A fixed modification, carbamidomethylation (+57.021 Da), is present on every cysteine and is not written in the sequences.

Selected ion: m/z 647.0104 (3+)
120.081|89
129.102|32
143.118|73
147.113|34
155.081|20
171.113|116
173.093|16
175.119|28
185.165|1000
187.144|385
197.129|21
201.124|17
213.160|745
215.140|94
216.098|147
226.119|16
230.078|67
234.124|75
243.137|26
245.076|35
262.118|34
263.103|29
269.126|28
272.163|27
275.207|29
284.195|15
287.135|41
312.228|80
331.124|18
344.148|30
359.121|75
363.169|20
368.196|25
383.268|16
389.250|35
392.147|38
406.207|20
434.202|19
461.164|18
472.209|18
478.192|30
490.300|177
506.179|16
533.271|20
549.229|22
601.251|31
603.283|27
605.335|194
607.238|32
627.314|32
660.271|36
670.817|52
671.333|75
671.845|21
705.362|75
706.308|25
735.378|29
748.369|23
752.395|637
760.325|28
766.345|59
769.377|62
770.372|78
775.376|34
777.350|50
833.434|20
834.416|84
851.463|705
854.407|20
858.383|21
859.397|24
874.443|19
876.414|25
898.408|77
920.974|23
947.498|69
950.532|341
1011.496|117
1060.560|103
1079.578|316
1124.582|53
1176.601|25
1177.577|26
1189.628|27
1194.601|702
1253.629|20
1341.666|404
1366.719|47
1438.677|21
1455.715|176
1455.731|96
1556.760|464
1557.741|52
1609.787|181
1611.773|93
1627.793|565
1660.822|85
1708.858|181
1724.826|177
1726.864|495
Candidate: VLVATNFDEVVFDTNKK [99%]
Molecular formula: C88H139N21O28; Monoisotopic mass: 1938.0098 Da; Precursor error: -0.2 ppm; Bond coverage: 15 of 16; Protein's organism: Trichoplusia ni; Measured neutral mass: 1938.009 Da; Residues whose order the peaks leave open: V1-L2
Fragment matches: a2 = 185.165, b2 = 213.160, y7 = 851.463, y10 = 1194.601, y6 = 752.395, y14 = 1627.793, y15 = 1726.864, y13 = 1556.760, y11 = 1341.666, y8 = 950.532, y9 = 1079.578, y5 = 605.335, y15-H2O = 1708.858, y14-H2O = 1609.787, y4 = 490.300, y12 = 1455.715, int. TN = 216.098, int. VA = 171.113, imm(F) = 120.081, b3 = 312.228, y13-NH3^2 = 770.372, int. NF-CO = 234.124, y11^2 = 671.333, int. VA-CO = 143.118, int. ATN = 287.135, int. FDE = 392.147, y3 = 389.250, int. DE = 245.076, y1 = 147.113, int. NF = 262.118, y1-H2O = 129.102, int. DEV = 344.148, int. TNFD = 478.192, y2 = 275.207, int. FD = 263.103, y6-NH3 = 735.378, int. ATN-H2O = 269.126, int. VAT = 272.163, y10-NH3 = 1177.577, y10-H2O = 1176.601, y12-NH3 = 1438.677, int. TNF = 363.169, int. AT-H2O = 155.081, int. ATNF = 434.202, int. DTN = 331.124, b4 = 383.268, int. AT = 173.093, int. LVA = 284.195

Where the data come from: Organisms in this study: Spodoptera frugiperda and Trichoplusia ni. Sample details: strain: High Five; material: cells; extract: tryptic peptides, high pH reversed-phase prefractionated; method: MaxQuant Andromeda peak list, HCD FTMS. Digest: trypsin. Multiply charged fragments may be listed at their singly charged m/z, since the data were charge-deconvoluted.